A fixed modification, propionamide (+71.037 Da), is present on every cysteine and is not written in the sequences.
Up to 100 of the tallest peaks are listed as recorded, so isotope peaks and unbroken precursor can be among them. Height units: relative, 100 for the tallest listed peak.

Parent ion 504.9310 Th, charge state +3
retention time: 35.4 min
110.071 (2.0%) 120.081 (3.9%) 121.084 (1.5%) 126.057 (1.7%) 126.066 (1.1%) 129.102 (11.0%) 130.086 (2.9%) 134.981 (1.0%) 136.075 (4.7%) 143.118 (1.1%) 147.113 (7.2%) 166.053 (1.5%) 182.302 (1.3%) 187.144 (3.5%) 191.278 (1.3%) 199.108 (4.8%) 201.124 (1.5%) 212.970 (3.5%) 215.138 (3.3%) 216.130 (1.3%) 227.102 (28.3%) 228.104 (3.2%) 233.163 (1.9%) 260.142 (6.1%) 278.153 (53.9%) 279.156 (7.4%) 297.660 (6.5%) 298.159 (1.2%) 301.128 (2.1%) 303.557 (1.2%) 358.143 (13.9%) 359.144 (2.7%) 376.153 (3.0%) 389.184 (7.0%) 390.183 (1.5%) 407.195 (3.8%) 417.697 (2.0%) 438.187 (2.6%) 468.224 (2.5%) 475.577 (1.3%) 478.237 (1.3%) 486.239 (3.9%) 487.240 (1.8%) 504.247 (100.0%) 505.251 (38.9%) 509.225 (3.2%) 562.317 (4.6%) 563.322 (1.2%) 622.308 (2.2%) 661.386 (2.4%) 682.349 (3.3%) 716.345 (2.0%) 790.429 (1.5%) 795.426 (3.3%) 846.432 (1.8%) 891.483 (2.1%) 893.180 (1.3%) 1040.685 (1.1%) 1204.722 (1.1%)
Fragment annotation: y1 +K (147.113); y5 (562.317); y6 +V (661.386); y7 +E (790.429); y8 +T (891.483); b2 +YH (301.128); b3 +H (438.187); b4 +A (509.225); b5 +I (622.308); y1-H2O (129.102); y1-NH3 (130.086); b7-H2O++ (417.697); imm(H) (110.071); imm(Y) (136.075); y5 isotope (563.322)
First choice: YHHAITEVTNTVK
Confidence in the match: near certain
Lower-ranked matches: none in contention
Modifications: none; Share of listed intensity explained: 13%; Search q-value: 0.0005; From protein: ADP-ribosyltransferase 4 (SMCO3, E1BAP9); Organism: Bos taurus; Neutral mass: 1511.771 Da; Stretches of unproven order: Y1-H2, T9-V12

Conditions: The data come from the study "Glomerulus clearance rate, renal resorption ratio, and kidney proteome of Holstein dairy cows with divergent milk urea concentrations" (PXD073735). This sample is of Bos taurus origin. The sample: strain: German Holstein; material: kidney cortex and medulla; medium: total mixed ration, 15% crude protein. Proteolytic enzyme: trypsin. Source instrument: Q Exactive HF.